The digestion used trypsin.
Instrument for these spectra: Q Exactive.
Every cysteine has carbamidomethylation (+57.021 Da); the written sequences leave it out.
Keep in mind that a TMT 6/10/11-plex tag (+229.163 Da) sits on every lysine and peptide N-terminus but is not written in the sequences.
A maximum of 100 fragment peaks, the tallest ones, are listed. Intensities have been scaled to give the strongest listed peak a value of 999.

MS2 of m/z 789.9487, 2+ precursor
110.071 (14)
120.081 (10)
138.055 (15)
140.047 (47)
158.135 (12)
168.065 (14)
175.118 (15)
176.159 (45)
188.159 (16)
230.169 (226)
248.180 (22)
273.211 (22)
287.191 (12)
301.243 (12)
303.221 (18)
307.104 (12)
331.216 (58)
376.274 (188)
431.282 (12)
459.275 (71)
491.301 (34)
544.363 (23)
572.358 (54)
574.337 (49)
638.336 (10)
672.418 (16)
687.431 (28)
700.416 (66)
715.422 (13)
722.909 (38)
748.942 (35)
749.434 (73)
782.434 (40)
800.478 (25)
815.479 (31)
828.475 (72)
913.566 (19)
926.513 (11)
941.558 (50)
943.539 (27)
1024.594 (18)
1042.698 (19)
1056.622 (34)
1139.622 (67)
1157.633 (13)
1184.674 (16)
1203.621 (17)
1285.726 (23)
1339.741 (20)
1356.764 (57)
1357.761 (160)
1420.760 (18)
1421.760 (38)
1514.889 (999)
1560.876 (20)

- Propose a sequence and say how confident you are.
  TQLQQLM(ox)DK - confident

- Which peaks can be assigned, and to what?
  y1+ at 376.274; y2+ at 491.301; y3+ at 638.336; b1+ at 331.216; b2+ at 459.275; b3+ at 572.358; b4+ at 700.416; b5+ at 828.475; b6+ at 941.558; b8+ at 1203.621; y3-CH4SO+ at 574.337; y5-CH4SO+ at 815.479; y6-CH4SO+ at 943.539; y7-CH4SO+ at 1056.622; y8-CH4SO+ at 1184.674; b7-CH4SO+ at 1024.594; b8-CH4SO+ at 1139.622; a1+ at 303.221; a2+ at 431.282; a3+ at 544.363; a4+ at 672.418; a5+ at 800.478; a6+ at 913.566; whole tag at 230.169

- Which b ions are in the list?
  b1, b2, b3, b4, b5, b6 and b8.